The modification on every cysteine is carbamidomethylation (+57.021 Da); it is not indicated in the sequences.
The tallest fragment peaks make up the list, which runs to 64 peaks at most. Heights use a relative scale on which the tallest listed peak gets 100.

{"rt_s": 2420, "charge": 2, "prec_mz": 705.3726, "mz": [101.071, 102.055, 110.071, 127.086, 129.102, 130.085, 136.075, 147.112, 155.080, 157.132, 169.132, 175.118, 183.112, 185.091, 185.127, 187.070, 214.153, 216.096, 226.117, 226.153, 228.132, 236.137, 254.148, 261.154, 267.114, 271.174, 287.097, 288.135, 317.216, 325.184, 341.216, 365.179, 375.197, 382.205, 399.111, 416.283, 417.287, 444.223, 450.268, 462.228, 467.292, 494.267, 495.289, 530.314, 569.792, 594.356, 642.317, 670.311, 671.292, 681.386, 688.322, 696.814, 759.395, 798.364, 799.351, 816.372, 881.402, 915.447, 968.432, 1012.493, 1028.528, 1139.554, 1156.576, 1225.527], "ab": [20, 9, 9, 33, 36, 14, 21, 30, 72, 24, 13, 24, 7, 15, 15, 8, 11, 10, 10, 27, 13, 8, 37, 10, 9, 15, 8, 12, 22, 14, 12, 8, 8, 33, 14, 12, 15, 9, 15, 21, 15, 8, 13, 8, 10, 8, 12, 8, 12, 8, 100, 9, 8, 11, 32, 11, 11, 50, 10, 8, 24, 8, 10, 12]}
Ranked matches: {"GPVQIVQPESNNK": "firm, 99%"}
Molecular formula: C60H100N18O21; Calculated mass: 1408.7310 Da; Precursor error: -0.3 ppm; Bonds covered: 10 of 12; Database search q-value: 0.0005; Protein match: Splicing factor 3A subunit 1 (SF3A1, A0A671UT06); Position in protein: 4-16; Specificity: one end was not made by the enzyme; Residues whose order the peaks leave open: G1-P2, P8-E9
Annotated peaks: 688.322 [y6], 155.080 [b2], 915.447 [y8], 254.148 [b3], 129.102 [y1-H2O], 127.086 [a2], 382.205 [b4], 799.351 [y7-NH3], 147.112 [y1], 226.153 [a3], 1028.528 [y9], 462.228 [y4], 101.071 [immonium Q], 467.292 [a5], 325.184 [internal PVQ], 130.085 [y1-NH3], 495.289 [b5], 228.132 [internal VQ], 341.216 [internal VQI], 671.292 [y6-NH3], 798.364 [y7-H2O], 816.372 [y7], 226.117 [internal QP], 1156.576 [y10], 261.154 [y2], 569.792 [y10-H2O^2], 102.055 [immonium E], 594.356 [b6], 375.197 [y3], 670.311 [y6-H2O], 365.179 [b4-NH3], 1139.554 [y10-NH3], 236.137 [b3-H2O]

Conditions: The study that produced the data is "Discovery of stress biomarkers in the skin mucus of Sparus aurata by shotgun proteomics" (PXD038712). Biological source: Sparus aurata. Conditions of this sample: material: skin mucus; treatment: hypoxia. Protease: trypsin. Mass spectrometer: Q Exactive.